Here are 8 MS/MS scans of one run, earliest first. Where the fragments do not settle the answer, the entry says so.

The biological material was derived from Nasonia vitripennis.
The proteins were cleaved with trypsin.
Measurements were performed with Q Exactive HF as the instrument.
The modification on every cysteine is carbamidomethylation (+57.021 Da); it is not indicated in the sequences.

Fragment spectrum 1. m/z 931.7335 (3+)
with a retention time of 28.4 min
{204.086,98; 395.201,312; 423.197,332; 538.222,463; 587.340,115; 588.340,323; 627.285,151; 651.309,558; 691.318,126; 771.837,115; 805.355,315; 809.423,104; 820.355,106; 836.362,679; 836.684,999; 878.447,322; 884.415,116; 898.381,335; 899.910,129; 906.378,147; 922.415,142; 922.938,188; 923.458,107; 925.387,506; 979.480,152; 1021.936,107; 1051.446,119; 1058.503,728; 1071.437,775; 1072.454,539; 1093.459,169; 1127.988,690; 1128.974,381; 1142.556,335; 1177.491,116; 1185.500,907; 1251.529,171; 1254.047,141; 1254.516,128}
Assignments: 691.318 y5 | 820.355 y6 +E | 1093.459 y9 +GSE | 1251.529 y11 +GT | 1071.437 y18++ | 1127.988 y19++ +I | 1185.500 y20++ +D | 1254.047 y21++ +H | 898.381 y23+++ +GE | 423.197 b4 | 538.222 b5 +D | 651.309 b6 +I | 627.285 b11++ | 922.415 b17++ | 1051.446 b19++ +EE | 1177.491 y10-NH3 | 395.201 a4 | 925.387 p-H2O+++
Peptide call: VGEHDITTERDCQGTGSEEICNER with an M+1 precursor
How sure: high, 90%
Alternative assignments: n/a

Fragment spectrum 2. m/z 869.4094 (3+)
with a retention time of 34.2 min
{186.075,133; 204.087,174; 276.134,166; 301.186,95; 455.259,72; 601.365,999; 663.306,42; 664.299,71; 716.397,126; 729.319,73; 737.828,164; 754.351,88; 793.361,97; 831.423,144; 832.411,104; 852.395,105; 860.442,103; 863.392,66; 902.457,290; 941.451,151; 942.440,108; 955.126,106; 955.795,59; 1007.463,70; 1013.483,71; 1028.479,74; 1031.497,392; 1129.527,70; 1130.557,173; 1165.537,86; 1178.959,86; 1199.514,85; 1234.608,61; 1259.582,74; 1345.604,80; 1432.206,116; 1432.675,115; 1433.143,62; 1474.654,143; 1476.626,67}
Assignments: 601.365 y6 | 301.186 y6++ | 716.397 y7 +D | 831.423 y8 +D | 902.457 y9 +A | 1031.497 y10 +E | 1130.557 y11 +V | 1007.463 y19++ | 276.134 b2 +FQ | 941.451 b8 | 1028.479 b9 +S | 1129.527 b10 +T | 1345.604 b12 +SE | 1474.654 b13 +E | 737.828 b13++ | 1013.483 y10-H2O | 1199.514 b11-NH3 | 664.299 b12-H2O++ | 729.319 b13-NH3++ | 455.259 PGTAK internal
Peptide call: FQSDIHNVSTSEEVEADDPGTAKK with an M+2 precursor
How sure: very high, 99%
Alternative assignments: n/a

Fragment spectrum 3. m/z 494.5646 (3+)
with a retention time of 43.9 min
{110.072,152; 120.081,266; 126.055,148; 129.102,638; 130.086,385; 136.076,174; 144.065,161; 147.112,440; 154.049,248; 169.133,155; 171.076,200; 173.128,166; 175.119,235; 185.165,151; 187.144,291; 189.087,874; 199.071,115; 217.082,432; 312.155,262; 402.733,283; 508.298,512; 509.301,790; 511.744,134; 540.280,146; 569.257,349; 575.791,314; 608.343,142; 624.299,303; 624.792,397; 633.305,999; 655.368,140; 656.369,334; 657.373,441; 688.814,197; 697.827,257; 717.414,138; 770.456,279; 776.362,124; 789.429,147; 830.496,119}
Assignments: 147.112 y1 +K | 575.791 y11++ | 633.305 y12++ +D | 697.827 y13++ +E | 217.082 b2 +SE | 129.102 y1-H2O | 130.086 y1-NH3 | 776.362 y7-H2O | 624.299 y12-H2O++ | 624.792 y12-NH3++ | 688.814 y13-H2O++ | 199.071 b2-H2O | 189.087 a2
Peptide call: SEDASVVAPIEQAK + a calcium ion in place of two protons (+37.947 Da) (site open)
How sure: low, 40%
Alternative assignments: n/a

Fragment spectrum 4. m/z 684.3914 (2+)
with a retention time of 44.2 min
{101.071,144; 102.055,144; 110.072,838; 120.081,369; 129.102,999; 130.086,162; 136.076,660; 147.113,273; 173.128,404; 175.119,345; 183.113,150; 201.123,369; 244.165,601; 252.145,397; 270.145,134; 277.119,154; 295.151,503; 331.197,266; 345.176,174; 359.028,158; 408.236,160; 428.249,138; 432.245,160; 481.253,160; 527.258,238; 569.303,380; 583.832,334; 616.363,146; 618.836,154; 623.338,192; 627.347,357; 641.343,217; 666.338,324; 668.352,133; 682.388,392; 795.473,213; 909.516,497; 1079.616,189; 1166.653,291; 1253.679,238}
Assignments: 147.113 y1 +K | 244.165 y2 +P | 331.197 y3 +S | 432.245 y4 +T | 569.303 y5 +H | 682.388 y6 +L | 795.473 y7 +L | 909.516 y8 +N | 1079.616 y10 +GL | 1166.653 y11 +S | 583.832 y11++ | 1253.679 y12 +S | 627.347 y12++ | 201.123 b2 +IS | 345.176 b4 +SG | 129.102 y1-H2O | 130.086 y1-NH3 | 618.836 y12-NH3++ | 183.113 b2-H2O | 270.145 b3-H2O | 173.128 a2 | 110.072 Imm-H
Peptide call: ISSGLNLLHTSPK with an M+1 precursor
How sure: very high, 99%
Alternative assignments: n/a

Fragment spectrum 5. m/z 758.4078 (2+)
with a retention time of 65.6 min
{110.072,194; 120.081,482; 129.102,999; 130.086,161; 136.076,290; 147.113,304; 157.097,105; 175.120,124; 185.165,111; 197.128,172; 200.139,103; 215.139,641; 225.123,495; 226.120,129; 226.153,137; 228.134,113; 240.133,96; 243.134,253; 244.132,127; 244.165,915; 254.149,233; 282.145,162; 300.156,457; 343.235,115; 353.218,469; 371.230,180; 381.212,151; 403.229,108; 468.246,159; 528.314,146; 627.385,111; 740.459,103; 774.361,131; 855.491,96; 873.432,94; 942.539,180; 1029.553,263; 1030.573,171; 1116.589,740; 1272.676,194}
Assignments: 147.113 y1 +K | 244.165 y2 +P | 343.235 y3 +V | 528.314 y5 +NA | 627.385 y6 +V | 740.459 y7 +L | 855.491 y8 +D | 942.539 y9 +S | 1029.553 y10 +S | 1116.589 y11 +S | 1272.676 y13 +GV | 243.134 b2 +EL | 300.156 b3 +G | 129.102 y1-H2O | 130.086 y1-NH3 | 226.153 y2-H2O | 225.123 b2-H2O | 282.145 b3-H2O | 381.212 b4-H2O | 468.246 b5-H2O | 215.139 a2 | 157.097 GV internal | 197.128 VP internal
Peptide call: ELGVSSSDLVNAVPK with an M+1 precursor
How sure: very high, 99%
Alternative assignments: n/a

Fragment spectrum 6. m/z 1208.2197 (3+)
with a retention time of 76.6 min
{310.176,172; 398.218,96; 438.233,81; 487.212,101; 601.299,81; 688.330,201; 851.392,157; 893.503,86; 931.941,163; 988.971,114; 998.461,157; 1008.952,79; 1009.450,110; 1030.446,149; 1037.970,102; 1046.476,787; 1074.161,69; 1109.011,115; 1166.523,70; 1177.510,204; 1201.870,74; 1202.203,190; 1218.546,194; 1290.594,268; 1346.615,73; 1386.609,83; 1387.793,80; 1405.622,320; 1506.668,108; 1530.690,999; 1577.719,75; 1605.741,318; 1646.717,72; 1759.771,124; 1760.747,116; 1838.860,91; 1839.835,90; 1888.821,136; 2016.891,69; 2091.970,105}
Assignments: 310.176 y2 +YK | 438.233 y3 +Q | 601.299 y4 +Y | 688.330 y5 +S | 851.392 y6 +Y | 998.461 y7 +F | 1218.546 y9 +GY | 1346.615 y10 +Q | 1530.690 y12 +PS | 1759.771 y14 +ND | 2016.891 y16 +KE | 1008.952 y16++ | 1109.011 y18++ +TV | 1166.523 y19++ +D | 1030.446 b9 | 1177.510 b10 +F | 1290.594 b11 +I | 1405.622 b12 +D | 1506.668 b13 +T | 1605.741 b14 +V | 931.941 b16++ +KE | 988.971 b17++ +N | 1046.476 b18++ +D | 1037.970 b18-NH3++ | 1201.870 p-H2O+++ | 1202.203 p-NH3+++ | 487.212 KEND internal | 1009.450 y16++ 13C
Peptide call: AESDEDRNLFIDTVKENDPSQGYFYSYQYK with an M+1 precursor
How sure: very high, 99%
Alternative assignments: n/a

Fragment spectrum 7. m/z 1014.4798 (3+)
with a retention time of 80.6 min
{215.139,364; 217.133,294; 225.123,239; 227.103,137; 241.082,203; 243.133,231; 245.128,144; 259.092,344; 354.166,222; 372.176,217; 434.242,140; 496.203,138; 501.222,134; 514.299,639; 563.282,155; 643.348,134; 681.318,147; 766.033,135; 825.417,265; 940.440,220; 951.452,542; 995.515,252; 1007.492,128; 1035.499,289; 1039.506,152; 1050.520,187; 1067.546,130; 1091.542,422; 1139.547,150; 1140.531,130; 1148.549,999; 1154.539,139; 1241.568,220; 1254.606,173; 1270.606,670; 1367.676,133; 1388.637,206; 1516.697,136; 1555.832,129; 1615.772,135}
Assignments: 434.242 y3 +TWK | 563.282 y4 +E | 825.417 y6 +YV | 940.440 y7 +D | 1039.506 y8 +V | 1154.539 y9 +D | 1241.568 y10 +S | 1388.637 y11 +F | 1516.697 y12 +Q | 1615.772 y13 +V | 1035.499 y18++ | 1148.549 y20++ +PE | 1270.606 y22++ +PF | 243.133 b2 +EL | 372.176 b3 +E | 501.222 b4 +E | 1139.547 y20-H2O++ | 225.123 b2-H2O | 354.166 b3-H2O | 215.139 a2 | 217.133 PF-CO internal | 227.103 EP internal | 241.082 EE-H2O internal | 245.128 PF internal | 259.092 EE internal | 496.203 PEGPD internal
Peptide call: ELEEPFPEGPDGKVQFSDVDYVETWK with an M+1 precursor
How sure: very high, 99%
Alternative assignments: n/a

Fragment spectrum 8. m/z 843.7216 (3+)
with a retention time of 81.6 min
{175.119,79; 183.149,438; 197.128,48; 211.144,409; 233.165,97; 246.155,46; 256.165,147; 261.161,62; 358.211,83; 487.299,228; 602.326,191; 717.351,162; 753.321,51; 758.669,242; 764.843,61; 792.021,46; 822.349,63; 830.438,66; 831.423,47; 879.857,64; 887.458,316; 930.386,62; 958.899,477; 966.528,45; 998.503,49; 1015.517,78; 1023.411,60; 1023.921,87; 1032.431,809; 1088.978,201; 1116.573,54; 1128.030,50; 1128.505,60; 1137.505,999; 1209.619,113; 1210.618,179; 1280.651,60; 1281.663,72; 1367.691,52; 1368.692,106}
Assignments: 175.119 y1 +R | 246.155 y2 +A | 487.299 y4 +LQ | 602.326 y5 +D | 717.351 y6 +D | 830.438 y7 +L | 887.458 y8 +G | 1015.517 y9 +Q | 1116.573 y10 +T | 764.843 y13++ +E(+21.98)CT | 822.349 y14++ +D | 879.857 y15++ +D | 930.386 y16++ +T | 958.899 y17++ +G | 1032.431 y18++ +F | 1088.978 y19++ +L | 1137.505 y20++ +P | 758.669 y20+++ | 256.165 b3 +GVV | 998.503 y9-NH3 | 1023.921 y18-NH3++ | 1128.505 y20-H2O++ | 183.149 PL-CO internal | 197.128 VP internal | 211.144 PL internal | 233.165 LF-CO internal | 261.161 LF internal | 358.211 PLF internal
Peptide call: GVVPLFGTDDECTTQGLDDLQAR, carrying a sodium ion in place of a proton (+21.982 Da) at an undetermined site
How sure: high, 90%
Alternative assignments: n/a